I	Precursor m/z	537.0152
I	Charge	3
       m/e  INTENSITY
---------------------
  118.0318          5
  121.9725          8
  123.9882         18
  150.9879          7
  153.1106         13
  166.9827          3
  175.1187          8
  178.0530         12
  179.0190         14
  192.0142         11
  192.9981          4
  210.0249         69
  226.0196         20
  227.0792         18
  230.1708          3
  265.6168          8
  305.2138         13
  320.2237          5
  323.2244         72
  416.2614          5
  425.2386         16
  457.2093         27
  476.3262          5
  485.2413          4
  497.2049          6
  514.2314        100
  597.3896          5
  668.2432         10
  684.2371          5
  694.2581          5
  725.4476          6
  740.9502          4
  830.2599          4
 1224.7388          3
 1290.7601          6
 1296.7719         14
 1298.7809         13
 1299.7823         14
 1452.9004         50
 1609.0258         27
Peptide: [+304.2071]-K[+304.2071]TILELQR
Probability correct: 90%
Also possible: -
Chemical formula: C60[13C]14H131N15[15N]4O19; Monoisotopic mass: 1608.0220 Da; Explained intensity: 10%; Bonds covered: 3 of 7; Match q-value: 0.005; Observed mass: 1608.024 Da; Residues the ladder does not order: K1-I3, L4-E5, L6-Q7
Annotation:
* 1609.0258 = precursor
* 305.2138 = cleaved tag
* 175.1187 = y(1)
* 597.3896 = b(5) 2+
* 476.3262 = b(3) 2+
* 416.2614 = y(3)

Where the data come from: The protease here was trypsin. The measurements were made on Orbitrap Exploris 480. Processing: isotope clusters collapsed and converted to charge 1; other peaks left as measured.